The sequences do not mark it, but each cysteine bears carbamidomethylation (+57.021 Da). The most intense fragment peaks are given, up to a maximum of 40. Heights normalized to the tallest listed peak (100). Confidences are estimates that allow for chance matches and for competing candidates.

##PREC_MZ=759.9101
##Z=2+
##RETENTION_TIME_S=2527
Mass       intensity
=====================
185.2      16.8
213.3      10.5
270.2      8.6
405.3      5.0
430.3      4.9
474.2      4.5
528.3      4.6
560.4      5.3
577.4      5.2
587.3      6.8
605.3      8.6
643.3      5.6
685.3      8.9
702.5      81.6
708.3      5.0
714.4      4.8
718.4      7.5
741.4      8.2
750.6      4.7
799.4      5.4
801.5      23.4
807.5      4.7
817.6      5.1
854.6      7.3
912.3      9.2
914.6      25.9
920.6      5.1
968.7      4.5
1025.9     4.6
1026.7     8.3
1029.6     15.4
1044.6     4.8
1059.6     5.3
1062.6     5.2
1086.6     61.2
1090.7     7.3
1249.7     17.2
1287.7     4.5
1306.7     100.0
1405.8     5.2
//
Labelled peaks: 702.5 -> y5; 801.5 -> y6 +V; 1029.6 -> y8 +DL; 1086.6 -> y9 +G; 1249.7 -> y10 +Y; 1306.7 -> y11 +G; 1405.8 -> y12 +V; 213.3 -> b2 +LV; 270.2 -> b3 +G; 718.4 -> b7; 817.6 -> b8 +V; 685.3 -> y5-NH3; 799.4 -> b8-H2O; 185.2 -> a2; 405.3 -> a4; 577.4 -> a6; 605.3 -> y4 or b6; 914.6 -> y7 or b9
Likeliest peptide: LVGYGDLVPWMLR (confidence 99%)
Formula: C72H111N17O17S
Precursor mass error: -0.5 ppm
Neutral mass: 1517.806 Da
Stretches of unproven order: D6-L7, P9-R13

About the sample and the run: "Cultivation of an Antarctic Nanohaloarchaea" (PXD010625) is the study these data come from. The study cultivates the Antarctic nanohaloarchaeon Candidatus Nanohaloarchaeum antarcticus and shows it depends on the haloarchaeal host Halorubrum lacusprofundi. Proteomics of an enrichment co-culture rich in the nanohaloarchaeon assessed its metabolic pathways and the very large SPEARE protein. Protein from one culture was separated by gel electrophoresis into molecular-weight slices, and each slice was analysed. Recorded for this sample: run type: fraction series; organism: Candidatus Nanohaloarchaeum antarcticus with Halorubrum lacusprofundi (enrichment co-culture); material: cells (whole cell protein extract); extract: SDS-PAGE gel slice, in-gel trypsin digest; fraction: gel slice below 52 kDa. Protease: trypsin. Data were collected on Orbitrap Fusion Lumos. Fragment masses are of low resolution, good to about 0.5 m/z.